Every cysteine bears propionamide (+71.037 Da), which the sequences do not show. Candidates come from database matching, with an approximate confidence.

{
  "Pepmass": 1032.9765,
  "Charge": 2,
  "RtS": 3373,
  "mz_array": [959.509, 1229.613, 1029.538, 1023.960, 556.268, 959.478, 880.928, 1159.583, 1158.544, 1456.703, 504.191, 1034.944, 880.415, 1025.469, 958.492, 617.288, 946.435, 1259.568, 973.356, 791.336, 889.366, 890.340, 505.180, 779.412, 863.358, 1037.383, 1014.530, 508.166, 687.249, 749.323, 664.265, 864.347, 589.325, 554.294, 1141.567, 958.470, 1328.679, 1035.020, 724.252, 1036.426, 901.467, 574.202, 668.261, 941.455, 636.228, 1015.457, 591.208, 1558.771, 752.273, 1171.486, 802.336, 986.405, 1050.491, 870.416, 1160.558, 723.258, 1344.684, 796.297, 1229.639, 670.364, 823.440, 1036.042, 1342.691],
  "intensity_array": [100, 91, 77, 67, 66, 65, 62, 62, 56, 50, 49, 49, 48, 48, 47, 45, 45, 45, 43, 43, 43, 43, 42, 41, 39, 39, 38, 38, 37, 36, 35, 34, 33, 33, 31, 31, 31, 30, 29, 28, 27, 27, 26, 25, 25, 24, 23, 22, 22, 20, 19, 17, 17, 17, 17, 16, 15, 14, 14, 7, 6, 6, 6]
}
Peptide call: SSMSDTNLAEAGLNYHAQR - secure
PTMs: none | Elemental formula: C84H133N27O32S | Monoisotopic mass: 2063.9331 Da | Precursor error: +2.6 ppm | Bonds covered: 9 of 18 | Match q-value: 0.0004 | Taxon: Homo sapiens | Specificity: one end was not made by the enzyme | Order not shown by the fragments: S1-M3, S4-D5, L13-R19
Peak labels:
b5: 508.166
b6-H2O: 591.208
b7: 723.258
y16(2+): 880.415
b9-H2O: 889.366
b9-NH3: 890.340
y7: 901.467
y8-NH3: 941.455
y8: 958.492
p-H2O(2+): 1023.960
y9: 1029.538
b10: 1036.426
y10: 1158.544
y11: 1229.613
b13-H2O: 1259.568
y12: 1342.691
y13: 1456.703

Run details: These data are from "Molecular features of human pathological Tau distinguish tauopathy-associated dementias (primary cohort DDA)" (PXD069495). The biological source of the sample is Homo sapiens. Sample conditions: material: cerebral cortex; clinical group: chronic traumatic encephalopathy; extract: sarkosyl-insoluble fraction. Proteins were digested with trypsin. Spectra were acquired on timsTOF Pro.